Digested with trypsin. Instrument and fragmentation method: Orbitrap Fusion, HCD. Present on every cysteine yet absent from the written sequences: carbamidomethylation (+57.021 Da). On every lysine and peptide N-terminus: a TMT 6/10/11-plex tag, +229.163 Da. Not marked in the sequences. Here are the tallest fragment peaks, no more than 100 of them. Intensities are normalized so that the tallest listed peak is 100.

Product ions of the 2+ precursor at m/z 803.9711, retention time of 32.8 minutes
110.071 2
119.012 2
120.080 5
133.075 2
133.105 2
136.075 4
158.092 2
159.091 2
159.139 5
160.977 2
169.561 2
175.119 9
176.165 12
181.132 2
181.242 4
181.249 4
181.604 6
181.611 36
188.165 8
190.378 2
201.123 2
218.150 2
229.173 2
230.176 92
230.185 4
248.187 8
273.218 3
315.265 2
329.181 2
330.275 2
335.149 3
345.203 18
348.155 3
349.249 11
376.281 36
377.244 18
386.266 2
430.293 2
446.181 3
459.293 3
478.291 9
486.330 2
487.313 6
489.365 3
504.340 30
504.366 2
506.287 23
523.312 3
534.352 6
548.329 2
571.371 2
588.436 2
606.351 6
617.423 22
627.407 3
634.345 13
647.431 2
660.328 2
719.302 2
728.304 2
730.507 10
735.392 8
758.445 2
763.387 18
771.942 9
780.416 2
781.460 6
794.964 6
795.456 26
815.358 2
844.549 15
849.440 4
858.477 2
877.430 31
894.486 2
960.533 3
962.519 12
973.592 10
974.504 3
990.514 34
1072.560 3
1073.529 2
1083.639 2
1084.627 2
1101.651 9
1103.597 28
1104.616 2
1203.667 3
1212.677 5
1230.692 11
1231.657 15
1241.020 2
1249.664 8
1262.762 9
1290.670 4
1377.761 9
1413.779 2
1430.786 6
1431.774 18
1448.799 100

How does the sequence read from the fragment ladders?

Taking the precursor at m/z 803.9711 with its charge of 2+, we get a neutral mass of 1605.928 Da.

y series | from C-terminus | start H2O + H+ (19.018):
y1 376.281: +357.263 = K(+229.16)
y2 504.340: +128.059 = Q
y3 617.423: +113.083 = L/I
y4 730.507: +113.084 = L/I
y5 844.549: +114.042 = N
y6 973.592: +129.043 = E
y7 1101.651: +128.059 = Q
y8 1230.692: +129.041 = E
From: last y ion; to: whole peptide (MH+); difference: 376.24 = F with the terminal +229.16

From the N-terminus, the b series, with one proton (1.007) as its origin:
b1 377.244: +376.237 = F with the terminal +229.16
b2 506.287: +129.043 = E
b3 634.345: +128.058 = Q
b4 763.387: +129.042 = E
b5 877.430: +114.043 = N
b6 990.514: +113.084 = L/I
b7 1103.597: +113.083 = L/I
b8 1231.657: +128.060 = Q
MH+ - H2O - last b ion: 357.27 = K(+229.16)

The peptide in the match is FEQENLLQK, at 1605.913 Da by calculation. These steps cannot tell L from I.

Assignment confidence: firm
Annotation:
F immonium 120.080
a1 349.249
y1 376.281
b1 377.244
a2 478.291
y2-H2O 486.330
y2-NH3 487.313
y2 504.340
b2 506.287
a3 606.351
y3 617.423
b3 634.345
y4 730.507
a4 735.392
b4 763.387
prec-H2O 2+ 794.964
prec-NH3 2+ 795.456
y5 844.549
a5 849.440
b5 877.430
a6 962.519
y6 973.592
b6 990.514
y7-H2O 1083.639
y7-NH3 1084.627
y7 1101.651
b7 1103.597
a8 1203.667
y8-H2O 1212.677
y8 1230.692
b8 1231.657